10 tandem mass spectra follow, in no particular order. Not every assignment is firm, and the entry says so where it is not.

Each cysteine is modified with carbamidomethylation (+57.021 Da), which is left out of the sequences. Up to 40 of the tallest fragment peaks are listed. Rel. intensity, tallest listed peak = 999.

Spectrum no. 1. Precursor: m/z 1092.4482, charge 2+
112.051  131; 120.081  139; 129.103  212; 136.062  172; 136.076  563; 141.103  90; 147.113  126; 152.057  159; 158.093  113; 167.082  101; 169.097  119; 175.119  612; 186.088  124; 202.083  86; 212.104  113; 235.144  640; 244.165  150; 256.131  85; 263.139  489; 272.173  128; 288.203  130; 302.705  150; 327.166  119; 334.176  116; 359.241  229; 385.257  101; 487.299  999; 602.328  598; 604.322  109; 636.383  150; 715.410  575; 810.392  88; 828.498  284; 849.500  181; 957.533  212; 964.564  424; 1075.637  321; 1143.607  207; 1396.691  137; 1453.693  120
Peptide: YVANS[Phospho]GSS[Phospho]DGEEIIDGAALR
Estimated probability: 45%
Other possibilities: YVANSGS[Phospho]S[Phospho]DGEEIIDGAALR (prob. 30%); YVANS[Phospho]GS[Phospho]SDGEEIIDGAALR (prob. 25%)
Too few site-determining ions to place the modification firmly.
Labelled peaks under the best match: 136.076 is Y immonium, 158.093 is y1-17, 175.119 is y1, 186.088 is int. AN, 235.144 is a2, 263.139 is b2, 288.203 is y2, 334.176 is b3, 359.241 is y3, 487.299 is y5, 602.328 is y6, 715.410 is y7, 828.498 is y8, 957.533 is y9, 1143.607 is y11

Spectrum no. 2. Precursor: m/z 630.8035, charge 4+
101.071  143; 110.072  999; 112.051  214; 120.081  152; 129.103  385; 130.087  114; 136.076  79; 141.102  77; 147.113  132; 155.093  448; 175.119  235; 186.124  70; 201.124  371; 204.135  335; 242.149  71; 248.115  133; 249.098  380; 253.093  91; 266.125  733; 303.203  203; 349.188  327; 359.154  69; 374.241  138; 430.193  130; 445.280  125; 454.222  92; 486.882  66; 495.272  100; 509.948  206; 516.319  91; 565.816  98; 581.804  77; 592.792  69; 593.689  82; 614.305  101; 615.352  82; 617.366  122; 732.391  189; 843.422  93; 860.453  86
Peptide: none found

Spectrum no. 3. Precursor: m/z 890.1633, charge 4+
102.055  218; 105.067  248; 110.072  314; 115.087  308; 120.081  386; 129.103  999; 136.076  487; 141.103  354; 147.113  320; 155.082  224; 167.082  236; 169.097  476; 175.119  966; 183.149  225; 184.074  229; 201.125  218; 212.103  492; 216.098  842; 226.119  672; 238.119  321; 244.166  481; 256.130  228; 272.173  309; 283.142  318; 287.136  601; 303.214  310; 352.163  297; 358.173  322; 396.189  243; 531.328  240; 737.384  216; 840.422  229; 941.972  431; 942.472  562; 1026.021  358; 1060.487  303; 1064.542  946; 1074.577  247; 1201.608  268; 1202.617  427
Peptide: no confident match

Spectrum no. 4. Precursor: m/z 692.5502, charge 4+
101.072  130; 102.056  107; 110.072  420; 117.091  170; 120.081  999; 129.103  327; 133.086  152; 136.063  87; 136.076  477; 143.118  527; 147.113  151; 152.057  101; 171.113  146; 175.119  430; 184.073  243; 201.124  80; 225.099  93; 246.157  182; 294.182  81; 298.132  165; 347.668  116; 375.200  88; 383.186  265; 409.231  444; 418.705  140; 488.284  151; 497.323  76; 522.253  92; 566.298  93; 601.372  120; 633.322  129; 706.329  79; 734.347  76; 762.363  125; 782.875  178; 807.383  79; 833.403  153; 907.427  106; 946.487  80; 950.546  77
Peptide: no confident match

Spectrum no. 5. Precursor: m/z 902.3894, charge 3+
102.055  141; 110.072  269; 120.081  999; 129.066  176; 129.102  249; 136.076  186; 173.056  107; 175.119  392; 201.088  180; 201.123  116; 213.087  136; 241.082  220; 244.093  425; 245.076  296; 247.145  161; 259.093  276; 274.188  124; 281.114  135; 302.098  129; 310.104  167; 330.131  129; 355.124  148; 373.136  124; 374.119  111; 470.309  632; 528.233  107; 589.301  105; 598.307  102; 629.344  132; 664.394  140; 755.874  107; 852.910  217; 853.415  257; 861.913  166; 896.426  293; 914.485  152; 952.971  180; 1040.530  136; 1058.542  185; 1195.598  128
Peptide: no reliable match

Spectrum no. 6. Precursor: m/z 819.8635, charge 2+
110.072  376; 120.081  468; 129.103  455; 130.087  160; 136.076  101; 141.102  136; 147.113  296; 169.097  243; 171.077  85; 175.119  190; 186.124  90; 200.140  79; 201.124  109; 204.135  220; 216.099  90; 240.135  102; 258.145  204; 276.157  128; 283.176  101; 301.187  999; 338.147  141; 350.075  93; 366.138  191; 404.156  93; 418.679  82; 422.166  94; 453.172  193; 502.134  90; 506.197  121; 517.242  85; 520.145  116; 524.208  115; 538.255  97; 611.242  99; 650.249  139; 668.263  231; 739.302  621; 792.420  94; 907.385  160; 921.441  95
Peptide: unidentified

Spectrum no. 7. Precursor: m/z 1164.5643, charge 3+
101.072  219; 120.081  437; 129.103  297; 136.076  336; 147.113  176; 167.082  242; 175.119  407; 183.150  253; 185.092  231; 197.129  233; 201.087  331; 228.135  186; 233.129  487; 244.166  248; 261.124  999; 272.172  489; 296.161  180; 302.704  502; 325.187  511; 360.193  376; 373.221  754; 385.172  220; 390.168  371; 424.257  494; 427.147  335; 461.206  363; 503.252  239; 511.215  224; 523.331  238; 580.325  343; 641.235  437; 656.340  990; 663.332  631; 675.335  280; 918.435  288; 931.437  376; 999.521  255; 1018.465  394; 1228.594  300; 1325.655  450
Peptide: unknown

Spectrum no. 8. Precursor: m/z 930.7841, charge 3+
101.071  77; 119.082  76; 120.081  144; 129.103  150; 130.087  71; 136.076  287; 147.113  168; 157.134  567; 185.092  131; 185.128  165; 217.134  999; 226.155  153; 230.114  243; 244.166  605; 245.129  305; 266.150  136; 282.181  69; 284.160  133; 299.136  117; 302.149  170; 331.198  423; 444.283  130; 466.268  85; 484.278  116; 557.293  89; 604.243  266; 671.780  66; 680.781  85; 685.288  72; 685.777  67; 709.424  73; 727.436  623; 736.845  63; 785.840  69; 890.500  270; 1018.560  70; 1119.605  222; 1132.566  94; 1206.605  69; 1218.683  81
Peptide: ALPFGSEDARS[Phospho]PTYVTQYPSVLSPK
Estimated probability: 65%
Other possibilities: ALPFGS[Phospho]EDARSPTYVTQYPSVLSPK (prob. 20%); ALPFGSEDARSPT[Phospho]YVTQYPSVLSPK (prob. 10%)
Too few site-determining ions to place the modification firmly.
Labelled peaks under the best match: 101.071 is Q immonium, 120.081 is F immonium, 129.103 is y1-18, 130.087 is y1-17, 136.076 is Y immonium, 147.113 is y1, 157.134 is a2, 185.092 is int. PS, 185.128 is b2, 217.134 is int. PF-28, 226.155 is y2-18, 230.114 is int. TQ, 244.166 is y2, 245.129 is int. PF, 266.150 is int. PSV-18, 282.181 is b3, 284.160 is int. PSV, 302.149 is int. PFG, 331.198 is y3, 444.283 is y4, 484.278 is int. PSVLS, 709.424 is y7-18, 727.436 is y7, 890.500 is y8, 1018.560 is y9, 1119.605 is y10, 1132.566 is y21-98^2, 1218.683 is y11

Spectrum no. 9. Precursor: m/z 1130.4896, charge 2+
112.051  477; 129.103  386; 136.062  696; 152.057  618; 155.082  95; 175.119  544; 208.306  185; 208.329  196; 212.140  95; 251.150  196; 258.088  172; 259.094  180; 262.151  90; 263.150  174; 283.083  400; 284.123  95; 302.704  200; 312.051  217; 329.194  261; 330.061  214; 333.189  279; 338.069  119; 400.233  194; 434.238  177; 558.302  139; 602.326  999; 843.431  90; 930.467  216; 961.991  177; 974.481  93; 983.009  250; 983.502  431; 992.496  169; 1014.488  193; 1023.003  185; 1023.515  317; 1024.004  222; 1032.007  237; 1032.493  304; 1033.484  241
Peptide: no peptide assigned

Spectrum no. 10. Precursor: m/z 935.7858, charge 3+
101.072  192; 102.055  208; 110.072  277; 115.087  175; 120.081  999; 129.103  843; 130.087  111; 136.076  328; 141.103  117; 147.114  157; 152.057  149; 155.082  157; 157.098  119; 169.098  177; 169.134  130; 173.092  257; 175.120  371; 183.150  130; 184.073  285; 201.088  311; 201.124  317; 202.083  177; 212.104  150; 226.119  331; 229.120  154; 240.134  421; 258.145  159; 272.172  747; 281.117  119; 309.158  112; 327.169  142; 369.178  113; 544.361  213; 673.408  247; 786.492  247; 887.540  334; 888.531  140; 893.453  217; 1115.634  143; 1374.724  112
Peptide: unidentified

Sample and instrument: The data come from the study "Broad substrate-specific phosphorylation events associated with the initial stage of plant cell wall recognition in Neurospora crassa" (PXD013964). The sample material stems from Neurospora crassa. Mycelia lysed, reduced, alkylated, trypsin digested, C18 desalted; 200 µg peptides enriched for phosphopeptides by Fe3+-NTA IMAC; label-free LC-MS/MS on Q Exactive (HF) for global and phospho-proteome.